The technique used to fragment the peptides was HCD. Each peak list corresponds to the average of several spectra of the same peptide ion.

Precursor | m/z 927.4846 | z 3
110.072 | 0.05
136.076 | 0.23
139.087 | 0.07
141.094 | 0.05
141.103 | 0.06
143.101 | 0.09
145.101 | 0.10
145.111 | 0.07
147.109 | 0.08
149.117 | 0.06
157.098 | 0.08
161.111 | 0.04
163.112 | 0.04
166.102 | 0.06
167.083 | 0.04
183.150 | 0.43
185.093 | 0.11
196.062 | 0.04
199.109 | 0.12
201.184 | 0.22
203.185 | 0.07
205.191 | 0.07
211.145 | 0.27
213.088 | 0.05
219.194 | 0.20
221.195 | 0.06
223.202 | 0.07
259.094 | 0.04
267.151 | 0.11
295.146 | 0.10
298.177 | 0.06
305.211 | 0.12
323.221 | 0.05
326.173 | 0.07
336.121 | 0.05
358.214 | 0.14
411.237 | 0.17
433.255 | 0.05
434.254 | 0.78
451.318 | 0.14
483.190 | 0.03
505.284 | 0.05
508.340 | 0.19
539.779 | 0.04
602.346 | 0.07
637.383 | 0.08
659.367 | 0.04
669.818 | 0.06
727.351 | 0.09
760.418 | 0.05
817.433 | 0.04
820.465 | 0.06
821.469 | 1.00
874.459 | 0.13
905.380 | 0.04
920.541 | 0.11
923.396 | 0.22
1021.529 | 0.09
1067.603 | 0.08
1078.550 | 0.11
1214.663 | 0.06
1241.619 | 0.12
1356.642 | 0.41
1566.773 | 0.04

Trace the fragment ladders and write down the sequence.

The precursor m/z of 927.4846 at charge 3+ translates to a neutral mass of 2779.432 Da.

y ladder from the C-terminus, baseline water + proton = 19.018:
y1 451.318: +432.300 = K(+304.21)
y2 508.340: +57.022 = G
y3 637.383: +129.043 = E
y5 821.469: +184.086 = possibly P + S (order not shown)
y6 920.541: +99.072 = V
y7 1067.603: +147.062 = F
y8 1214.663: +147.060 = F
MH+ minus the last y ion: 1565.78 = a gap (residues unknown)

b ladder (N-terminus first), start = proton (1.007):
b1 434.254: +433.247 = E with the terminal +304.21
b3 602.346: +168.092 = possibly A + P (order not shown)
b4 659.367: +57.021 = G
b5 760.418: +101.051 = T
b6 817.433: +57.015 = G
b7 874.459: +57.026 = G
b8 1021.529: +147.070 = F
b9 1078.550: +57.021 = G
b10 1241.619: +163.069 = Y
b11 1356.642: +115.023 = D
b13 1566.773: +210.131 = possibly L/I + P (order not shown)

These steps get as far as [+304.2054]-E<168.092>GTGGFGYD<210.131>FFV<184.086>EGK[+304.2054], leaving the gaps open.

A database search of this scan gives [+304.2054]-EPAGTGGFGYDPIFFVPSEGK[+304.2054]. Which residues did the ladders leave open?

168.092: PA, 168.090 by calculation
210.131: PI, 210.137 by calculation
184.086: PS, 184.085 by calculation
Total: 2779.432 Da calculated, 2779.432 Da from the precursor.

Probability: 0.99
Labelled peaks: {"y1": 451.318, "y2": 508.340, "y3": 637.383, "y5": 821.469, "y5 2+": 411.237, "y6": 920.541, "y7": 1067.603, "y8": 1214.663, "b1": 434.254, "b3": 602.346, "b4": 659.367, "b5": 760.418, "b6": 817.433, "b7": 874.459, "b8": 1021.529, "b9": 1078.550, "b10": 1241.619, "b11": 1356.642, "b13": 1566.773, "int. PS-CO": 157.098, "int. PS-H2O": 167.083, "int. PI-CO": 183.150, "int. PS": 185.093, "int. PI": 211.145, "int. DP": 213.088, "int. FF-CO": 267.151, "int. FF": 295.146, "int. DPI": 326.173, "int. GYD": 336.121, "int. PIF": 358.214, "int. FGYD": 483.190, "int. PIFF": 505.284, "immonium Y": 136.076, "cleaved tag": 305.211}